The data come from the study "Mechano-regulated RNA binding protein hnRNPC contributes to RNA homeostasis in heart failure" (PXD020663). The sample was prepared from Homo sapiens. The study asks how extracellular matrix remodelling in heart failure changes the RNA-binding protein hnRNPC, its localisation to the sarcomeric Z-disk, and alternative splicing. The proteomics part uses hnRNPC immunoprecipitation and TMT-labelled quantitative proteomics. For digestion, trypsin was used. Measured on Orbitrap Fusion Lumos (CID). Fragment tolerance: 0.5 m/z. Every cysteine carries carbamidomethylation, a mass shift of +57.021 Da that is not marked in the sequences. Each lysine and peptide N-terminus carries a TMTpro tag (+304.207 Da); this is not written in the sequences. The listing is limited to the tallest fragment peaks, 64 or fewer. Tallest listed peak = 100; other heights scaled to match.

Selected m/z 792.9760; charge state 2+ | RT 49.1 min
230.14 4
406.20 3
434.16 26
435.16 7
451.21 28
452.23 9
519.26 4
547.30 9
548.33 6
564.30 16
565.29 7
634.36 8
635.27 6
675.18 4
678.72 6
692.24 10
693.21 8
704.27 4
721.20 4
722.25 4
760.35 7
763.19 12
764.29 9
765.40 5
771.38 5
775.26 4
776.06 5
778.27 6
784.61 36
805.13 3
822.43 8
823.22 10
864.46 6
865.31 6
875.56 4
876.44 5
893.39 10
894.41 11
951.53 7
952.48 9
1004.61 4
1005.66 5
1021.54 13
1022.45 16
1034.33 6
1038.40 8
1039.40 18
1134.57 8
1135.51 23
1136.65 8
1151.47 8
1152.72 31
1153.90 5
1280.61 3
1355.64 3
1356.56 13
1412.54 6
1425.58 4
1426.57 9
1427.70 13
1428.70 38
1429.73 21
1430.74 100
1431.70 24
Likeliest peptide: ELSSTAQLK 99%
PTMs: only the fixed ones
Calculated mass: 1583.9380 Da
Cleavages seen: 8 of 8
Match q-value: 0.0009
Protein match: Titin (TTN, Q8WZ42)
Location: 12576-12584
Observed mass: 1583.937 Da
Stretches of unproven order: none
Fragment assignments: a1+ (406.20), b1+ (434.16), b1+ iso1 (435.16), y1+ (451.21), y1+ iso1 (452.23), a2+ (519.26), b2+ or y2-NH3+ (547.30), y2+ (564.30), y2+ iso1 (565.29), b3+ (634.36), y3+ (692.24), b4-NH3+ (704.27), b4+ (721.20), b5+ (822.43), y5+ (864.46), b6+ (893.39), y6+ (951.53), b7+ or y7-NH3+ (1021.54), y7+ (1038.40), b8+ (1134.57), y8+ (1151.47)